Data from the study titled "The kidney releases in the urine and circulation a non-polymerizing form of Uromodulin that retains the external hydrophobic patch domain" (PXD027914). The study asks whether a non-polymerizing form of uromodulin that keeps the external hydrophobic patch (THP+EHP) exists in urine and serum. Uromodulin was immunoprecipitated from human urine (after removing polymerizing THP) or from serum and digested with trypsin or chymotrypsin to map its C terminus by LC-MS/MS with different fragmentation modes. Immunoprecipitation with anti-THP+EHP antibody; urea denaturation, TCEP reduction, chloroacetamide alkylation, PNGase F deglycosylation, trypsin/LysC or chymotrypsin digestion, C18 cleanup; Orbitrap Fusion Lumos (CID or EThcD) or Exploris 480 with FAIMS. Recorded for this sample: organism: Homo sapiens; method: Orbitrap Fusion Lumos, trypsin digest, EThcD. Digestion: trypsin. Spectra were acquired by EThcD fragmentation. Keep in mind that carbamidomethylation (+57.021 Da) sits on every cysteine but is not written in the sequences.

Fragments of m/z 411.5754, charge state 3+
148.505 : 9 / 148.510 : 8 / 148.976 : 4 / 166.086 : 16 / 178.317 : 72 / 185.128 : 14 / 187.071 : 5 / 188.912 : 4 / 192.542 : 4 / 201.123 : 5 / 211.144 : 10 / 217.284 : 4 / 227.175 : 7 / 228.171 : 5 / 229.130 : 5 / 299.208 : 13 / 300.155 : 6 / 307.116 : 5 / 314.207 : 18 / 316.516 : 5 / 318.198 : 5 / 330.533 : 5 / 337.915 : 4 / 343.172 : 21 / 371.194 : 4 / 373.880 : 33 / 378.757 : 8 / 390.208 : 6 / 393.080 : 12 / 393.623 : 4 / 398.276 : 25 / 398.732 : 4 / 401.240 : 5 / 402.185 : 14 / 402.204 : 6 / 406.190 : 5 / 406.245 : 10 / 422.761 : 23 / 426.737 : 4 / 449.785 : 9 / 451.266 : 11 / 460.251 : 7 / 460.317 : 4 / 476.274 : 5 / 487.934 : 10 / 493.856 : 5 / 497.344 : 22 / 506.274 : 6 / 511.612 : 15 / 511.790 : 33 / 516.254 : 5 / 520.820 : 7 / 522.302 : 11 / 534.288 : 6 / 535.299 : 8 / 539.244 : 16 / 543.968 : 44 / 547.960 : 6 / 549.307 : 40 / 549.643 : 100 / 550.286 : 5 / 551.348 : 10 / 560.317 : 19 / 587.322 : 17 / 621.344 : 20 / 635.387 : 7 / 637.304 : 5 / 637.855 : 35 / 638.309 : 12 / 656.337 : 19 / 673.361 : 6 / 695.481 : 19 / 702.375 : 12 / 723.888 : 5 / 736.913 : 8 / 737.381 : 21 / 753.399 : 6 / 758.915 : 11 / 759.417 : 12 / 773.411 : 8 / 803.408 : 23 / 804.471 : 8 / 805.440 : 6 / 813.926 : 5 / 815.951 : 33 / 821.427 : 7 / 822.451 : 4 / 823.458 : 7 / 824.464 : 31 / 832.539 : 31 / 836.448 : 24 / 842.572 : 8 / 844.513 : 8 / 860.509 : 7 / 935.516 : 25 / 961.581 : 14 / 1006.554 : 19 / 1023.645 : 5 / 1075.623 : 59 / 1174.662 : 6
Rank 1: LPAVVVVHENR - near certain
Chemical formula: C55H93N17O15
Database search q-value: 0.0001
Order not fixed by the main ion series: none
Ions assigned: y6 at 753.399, y7++ at 426.737, y8++ at 476.274, y9++ at 511.790, y10++ at 560.317, y10+++ at 373.880, z3 at 402.185, z4 at 539.244, z5 at 638.309, z6 at 737.381, z7 at 836.448, z8 at 935.516, z9 at 1006.554, b2 at 211.144, c2 at 228.171, c3 at 299.208, c4 at 398.276, c5 at 497.344, c7 at 695.481, c8 at 832.539, c9 at 961.581, c10 at 1075.623, y5-NH3 at 637.304